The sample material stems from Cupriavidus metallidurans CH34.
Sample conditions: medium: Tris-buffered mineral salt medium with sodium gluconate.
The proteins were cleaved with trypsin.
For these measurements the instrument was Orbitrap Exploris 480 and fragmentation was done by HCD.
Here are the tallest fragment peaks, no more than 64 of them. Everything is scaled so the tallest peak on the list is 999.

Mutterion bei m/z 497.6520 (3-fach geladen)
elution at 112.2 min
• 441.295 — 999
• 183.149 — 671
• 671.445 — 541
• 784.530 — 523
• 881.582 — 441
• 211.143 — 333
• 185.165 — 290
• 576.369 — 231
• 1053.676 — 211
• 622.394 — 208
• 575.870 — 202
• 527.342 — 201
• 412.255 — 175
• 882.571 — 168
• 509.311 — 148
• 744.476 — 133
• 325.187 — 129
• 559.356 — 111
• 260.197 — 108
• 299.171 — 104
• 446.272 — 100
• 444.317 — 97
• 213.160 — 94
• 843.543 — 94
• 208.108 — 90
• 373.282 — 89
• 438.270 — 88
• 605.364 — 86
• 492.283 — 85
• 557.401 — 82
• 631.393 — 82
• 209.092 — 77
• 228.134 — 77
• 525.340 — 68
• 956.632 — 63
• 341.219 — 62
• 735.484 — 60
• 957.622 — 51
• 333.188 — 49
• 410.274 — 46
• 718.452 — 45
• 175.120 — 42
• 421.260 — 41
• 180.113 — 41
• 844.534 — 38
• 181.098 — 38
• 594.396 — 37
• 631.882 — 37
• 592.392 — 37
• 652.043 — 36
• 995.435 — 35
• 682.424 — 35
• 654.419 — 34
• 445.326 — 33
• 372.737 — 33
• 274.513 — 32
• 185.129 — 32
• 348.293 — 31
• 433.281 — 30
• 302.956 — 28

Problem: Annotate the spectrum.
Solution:
* 175.120 = y1+
* 333.188 = y3+
* 446.272 = y4+
* 559.356 = y5+
* 744.476 = y6+
* 372.737 = y6++
* 843.543 = y7+
* 956.632 = y8+
* 1053.676 = y9+
* 527.342 = y9++
* 575.870 = y10++
* 213.160 = b2+
* 341.219 = b3+
* 438.270 = b4+
* 185.165 = a2+
* 410.274 = a4+
* 325.187 = VQP internal
* 576.369 = y10++ M+1

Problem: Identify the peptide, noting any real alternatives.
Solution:
1. LVQPPLVK(cam)LLASR (90%)

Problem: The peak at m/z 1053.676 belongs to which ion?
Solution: Assignment for m/z 1053.676: y9+, i.e. the last 9 residues (PLVKLLASR), charge 1+.

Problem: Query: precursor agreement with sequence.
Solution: From the calculated m/z, 497.6521, an error of -0.2 ppm follows.

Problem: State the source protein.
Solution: tRNA (guanine-N(7)-)-methyltransferase (trmB, Q1LJU9), residues 179 to 191.

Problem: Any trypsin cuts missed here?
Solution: No site was missed.